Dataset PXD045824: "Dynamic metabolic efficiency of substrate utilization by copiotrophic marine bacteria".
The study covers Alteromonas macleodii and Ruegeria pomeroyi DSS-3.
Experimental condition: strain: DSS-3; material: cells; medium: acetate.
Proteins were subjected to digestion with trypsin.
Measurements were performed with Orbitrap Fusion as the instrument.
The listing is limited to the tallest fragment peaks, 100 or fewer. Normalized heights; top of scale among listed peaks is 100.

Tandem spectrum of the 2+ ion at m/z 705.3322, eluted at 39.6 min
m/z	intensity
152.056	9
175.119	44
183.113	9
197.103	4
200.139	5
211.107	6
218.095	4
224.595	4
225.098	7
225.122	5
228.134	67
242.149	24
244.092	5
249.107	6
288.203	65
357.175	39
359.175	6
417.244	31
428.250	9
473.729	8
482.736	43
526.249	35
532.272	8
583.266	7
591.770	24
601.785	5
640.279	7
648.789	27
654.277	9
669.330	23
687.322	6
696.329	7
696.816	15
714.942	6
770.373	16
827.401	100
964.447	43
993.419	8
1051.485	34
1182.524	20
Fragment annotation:
ion	m/z
y1	175.119
y2	288.203
y3	417.244
y4	532.272
y5	669.330
y6	770.373
y7	827.401
y8++	482.736
y9	1051.485
y9++	526.249
y10	1182.524
y10++	591.770
y11++	648.789
b2	228.134
b3	359.175
b5	583.266
b6	640.279
b9	993.419
y8-H2O++	473.729
b2-NH3	211.107
a2	200.139
precursor-H2O++	696.329
precursor-NH3++	696.816
SH-CO internal	197.103
SH internal	225.098
First choice: LNMSHGTHDEIR
Match probability: 99%
Mods: none | Formula: C57H92N20O20S | Monoisotopic mass: 1408.6517 Da | Mass error: -1.3 ppm | Share of listed intensity explained: 77% | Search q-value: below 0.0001 | Neutral mass: 1408.650 Da | Order not shown by the fragments: none